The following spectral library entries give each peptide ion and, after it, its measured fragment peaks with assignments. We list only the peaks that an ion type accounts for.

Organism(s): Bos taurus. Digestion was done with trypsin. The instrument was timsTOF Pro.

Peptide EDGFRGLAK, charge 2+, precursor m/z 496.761
227.068 6 b2-H2O
331.232 6 y3
374.724 6 y7²⁺
388.254 9 y4
418.218 5 int GFRG
487.751 32 precursor-H2O²⁺
527.326 9 y5-NH3
544.357 19 y5
587.247 18 b5-H2O
644.277 36 b6-H2O
748.436 56 y7
757.357 36 b7-H2O
775.370 29 b7
818.413 74 a8
828.394 34 b8-H2O
846.403 100 b8
863.467 41 y8
992.511 90 precursor
Estimated probability: 0.99

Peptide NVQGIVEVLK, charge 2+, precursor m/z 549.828
399.219 13 int GIVE
434.263 5 y8-H2O²⁺
470.294 7 y4-H2O
488.302 11 y4
587.374 34 y5
757.479 84 y7
867.525 9 y8-H2O
868.510 48 y8-NH3
885.537 100 y8
Estimated probability: 0.99

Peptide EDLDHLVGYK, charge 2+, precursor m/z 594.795
367.198 7 y3
466.260 18 y4
473.188 6 b4
521.758 5 y9-NH3²⁺
530.279 3 y9²⁺
579.344 16 y5
582.246 8 a5
592.231 14 b5-H2O
610.237 13 b5
695.331 9 a6
705.302 4 b6-H2O
716.401 21 y6
723.323 23 b6
804.382 9 b7-H2O
822.401 16 b7
831.425 38 y7
851.422 3 a8
879.413 6 b8
944.517 11 y8
1059.528 17 y9
1188.577 100 precursor
Estimated probability: 0.99